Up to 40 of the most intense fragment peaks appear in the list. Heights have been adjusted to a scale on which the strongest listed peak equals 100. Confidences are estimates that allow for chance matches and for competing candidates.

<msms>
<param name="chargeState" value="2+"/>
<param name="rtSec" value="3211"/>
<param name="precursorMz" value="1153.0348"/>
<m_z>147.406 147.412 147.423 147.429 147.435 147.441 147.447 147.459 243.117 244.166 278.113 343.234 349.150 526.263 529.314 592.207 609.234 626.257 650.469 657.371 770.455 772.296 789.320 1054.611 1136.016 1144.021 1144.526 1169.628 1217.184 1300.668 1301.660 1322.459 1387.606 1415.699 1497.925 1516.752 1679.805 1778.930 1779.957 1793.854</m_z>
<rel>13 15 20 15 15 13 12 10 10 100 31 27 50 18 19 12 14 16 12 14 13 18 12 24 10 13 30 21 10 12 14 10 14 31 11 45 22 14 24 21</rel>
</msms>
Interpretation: YNAYNYTDMDGNLLQWVPK (prob. 99%)
Modifications: none | Calculated monoisotopic mass: 2304.0521 Da | Error: +1.3 ppm | Intensity explained: 66% | Bond coverage: 14 of 18 | Observed mass: 2304.055 Da | Residues whose order the peaks leave open: Y1-N2, G11-L13, P18-K19
Peak assignments:
244.166  y2
278.113  b2
343.234  y3
349.150  b3
529.314  y4
609.234  b5-NH3
626.257  b5
657.371  y5
770.455  y6
772.296  b6-NH3
789.320  b6
1054.611  y9
1144.021  prec-H2O^2
1144.526  prec-NH3^2
1169.628  y10
1300.668  y11
1415.699  y12
1516.752  y13
1679.805  y14
1793.854  y15

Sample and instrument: Conditions of this sample: run type: standard. Tandem mass spectra were obtained by HCD. No biological sample was used; the peptides were synthesised.